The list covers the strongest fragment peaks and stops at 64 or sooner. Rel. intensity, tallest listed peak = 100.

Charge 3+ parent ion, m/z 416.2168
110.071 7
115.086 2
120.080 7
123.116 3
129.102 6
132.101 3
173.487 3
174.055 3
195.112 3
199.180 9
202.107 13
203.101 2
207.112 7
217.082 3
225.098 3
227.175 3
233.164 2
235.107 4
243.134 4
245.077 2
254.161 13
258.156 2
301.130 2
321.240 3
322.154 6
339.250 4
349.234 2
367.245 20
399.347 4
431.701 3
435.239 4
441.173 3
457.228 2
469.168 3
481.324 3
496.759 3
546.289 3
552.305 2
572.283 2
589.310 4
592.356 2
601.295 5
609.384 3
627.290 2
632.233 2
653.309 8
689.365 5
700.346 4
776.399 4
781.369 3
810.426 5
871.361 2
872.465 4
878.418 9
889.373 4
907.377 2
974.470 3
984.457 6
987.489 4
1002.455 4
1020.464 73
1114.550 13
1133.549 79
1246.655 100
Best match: ILDESHYKEL
Probability correct: 0.99
Formula: C56H87N13O19 | Monoisotopic mass: 1245.6241 Da | Precursor mass error: +3.6 ppm | Bonds covered: 6 of 9 | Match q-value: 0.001
Explained peaks:
y1 132.101
y4 552.305
y5 689.365
y6 776.399
y8 1020.464
y9 1133.549
b2 227.175
y2-H2O 243.134
y8-H2O 1002.455
a2 199.180
DESH internal 469.168
immonium H 110.071

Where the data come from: The sample comes from Homo sapiens. Sample conditions: run type: fraction series; strain: SK-N-MC expressing HLA-A*02:01; material: cells; health: Ewing sarcoma; treatment: untreated; extract: HLA class I peptides (bb7.2 immunoprecipitation); fraction: 7. Peptides analyzed as is, no protease digest. The measurements were made on Orbitrap Fusion.